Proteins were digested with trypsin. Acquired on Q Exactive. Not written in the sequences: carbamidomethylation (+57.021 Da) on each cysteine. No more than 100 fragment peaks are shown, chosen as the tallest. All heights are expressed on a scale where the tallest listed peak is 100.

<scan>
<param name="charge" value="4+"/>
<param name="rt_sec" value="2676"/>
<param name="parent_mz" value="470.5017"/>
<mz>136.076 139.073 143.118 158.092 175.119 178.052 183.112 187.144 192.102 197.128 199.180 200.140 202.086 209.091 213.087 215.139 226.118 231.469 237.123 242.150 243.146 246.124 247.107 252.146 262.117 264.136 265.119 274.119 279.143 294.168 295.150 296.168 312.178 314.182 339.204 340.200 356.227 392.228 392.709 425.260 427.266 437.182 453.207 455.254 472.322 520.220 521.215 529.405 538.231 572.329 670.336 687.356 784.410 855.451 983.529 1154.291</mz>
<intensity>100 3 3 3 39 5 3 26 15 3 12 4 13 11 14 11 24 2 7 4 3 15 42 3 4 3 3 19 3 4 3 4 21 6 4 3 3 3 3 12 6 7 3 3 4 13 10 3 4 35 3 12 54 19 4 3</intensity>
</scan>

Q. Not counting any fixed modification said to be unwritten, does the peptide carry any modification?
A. The answer is no.

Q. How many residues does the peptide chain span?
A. Number of residues: 15.

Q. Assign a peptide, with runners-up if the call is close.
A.
1) QYYTLLNKAPDFLHR (99%)

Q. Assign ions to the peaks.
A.
136.076 Y immonium
158.092 y1-NH3
175.119 y1
187.144 int(TL-CO)
197.128 int(TL-H2O)
200.140 int(KA)
213.087 int(PD)
215.139 int(TL)
237.123 int(YT-CO)
243.146 int(NK)
247.107 int(YT-H2O)
264.136 a2
265.119 int(YT)
274.119 b2-H2O
294.168 y2-H2O
295.150 y2-NH3
312.178 y2
314.182 int(NKA)
356.227 int(LNK)
392.709 y6++
425.260 y3
427.266 int(LNKA)
437.182 b3-H2O
538.231 b4-H2O
572.329 y4
670.336 y5-NH3
687.356 y5
784.410 y6
855.451 y7
983.529 y8